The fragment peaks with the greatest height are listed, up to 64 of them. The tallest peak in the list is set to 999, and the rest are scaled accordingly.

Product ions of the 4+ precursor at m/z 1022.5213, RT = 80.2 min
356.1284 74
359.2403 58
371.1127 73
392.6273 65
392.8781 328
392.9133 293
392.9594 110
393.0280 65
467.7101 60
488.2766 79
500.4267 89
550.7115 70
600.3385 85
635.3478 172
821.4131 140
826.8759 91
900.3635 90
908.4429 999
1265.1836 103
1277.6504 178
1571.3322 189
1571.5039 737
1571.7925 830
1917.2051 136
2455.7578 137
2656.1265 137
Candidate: YPTSVPIRDYEALQLHNTDLQNQLQQLSADFEALR 0.60
Observed mass: 4086.056 Da
Ions assigned:
* 359.2403 = y(3)
* 488.2766 = y(4)
* 635.3478 = y(5)
* 821.4131 = y(7)
* 908.4429 = y(8)
* 1277.6504 = y(11)

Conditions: The sample derives from Schistosoma mansoni. Digest: trypsin.